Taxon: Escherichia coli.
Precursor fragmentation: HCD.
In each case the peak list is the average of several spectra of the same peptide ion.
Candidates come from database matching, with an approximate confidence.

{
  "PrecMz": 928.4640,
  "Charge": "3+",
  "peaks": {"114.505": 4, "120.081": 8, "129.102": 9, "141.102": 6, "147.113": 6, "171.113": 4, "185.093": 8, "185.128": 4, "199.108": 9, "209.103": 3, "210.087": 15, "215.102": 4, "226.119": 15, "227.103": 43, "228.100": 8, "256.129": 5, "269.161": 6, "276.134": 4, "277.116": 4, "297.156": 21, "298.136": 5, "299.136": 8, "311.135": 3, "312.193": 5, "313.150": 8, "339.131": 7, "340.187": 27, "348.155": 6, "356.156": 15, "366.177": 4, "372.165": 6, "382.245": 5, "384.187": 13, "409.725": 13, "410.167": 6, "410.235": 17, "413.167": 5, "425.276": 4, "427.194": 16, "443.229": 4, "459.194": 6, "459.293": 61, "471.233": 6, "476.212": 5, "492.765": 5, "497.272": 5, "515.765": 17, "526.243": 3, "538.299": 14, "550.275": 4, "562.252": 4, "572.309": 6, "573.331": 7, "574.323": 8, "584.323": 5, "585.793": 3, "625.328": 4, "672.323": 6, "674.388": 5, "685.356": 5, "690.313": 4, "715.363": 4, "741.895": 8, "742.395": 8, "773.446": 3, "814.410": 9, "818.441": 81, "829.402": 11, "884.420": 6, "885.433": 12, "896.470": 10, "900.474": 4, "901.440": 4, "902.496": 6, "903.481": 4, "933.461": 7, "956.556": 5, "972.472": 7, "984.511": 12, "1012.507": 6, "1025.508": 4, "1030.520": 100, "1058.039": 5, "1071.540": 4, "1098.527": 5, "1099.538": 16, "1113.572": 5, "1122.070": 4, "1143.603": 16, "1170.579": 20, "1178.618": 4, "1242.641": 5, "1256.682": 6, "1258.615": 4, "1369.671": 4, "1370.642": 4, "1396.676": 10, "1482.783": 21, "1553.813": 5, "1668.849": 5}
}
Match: SPAGAIQFE[Carboxy]AVDAPEIIPDPFDPSKK
Assignment confidence: firm, 98%
Modified residues: carboxylation on E9
Formula: C126H191N29O42
Theoretical neutral mass: 2782.3701 Da
Share of listed intensity explained: 61%
Bond coverage: 17 of 25
Taxon: Escherichia coli
Residues the ladder does not order: S1-P2, F8-V11, P14-E15, P20-F21, P23-K25
Peak labels: 120.081 immonium F | 129.102 y1-18 | 147.113 y1 | 171.113 internal-AV | 185.093 b2 | 185.128 internal-AI | 199.108 internal-PE-28 | 215.102 internal-VD | 226.119 internal-PAG | 227.103 internal-PE | 256.129 b3 | 276.134 internal-QF | 297.156 internal-PAGA | 298.136 internal-APE | 313.150 b4 | 340.187 internal-PEI | 366.177 b5-18 | 384.187 b5 | 409.725 y7^2 | 410.235 internal-PAGAI | 413.167 internal-DAPE | 459.293 y4 | 497.272 b6 | 515.765 y9^2 | 538.299 internal-PAGAIQ | 562.252 internal-IQFE[Carboxy] | 572.309 y10^2 | 574.323 y5 | 625.328 b7 | 741.895 y13^2 | 742.395 y13^2 iso1 | 818.441 y7 | 933.461 y8 | 1012.507 y9-18 | 1030.520 y9 | 1143.603 y10 | 1256.682 y11 | 1482.783 y13 | 1553.813 y14 | 1668.849 y15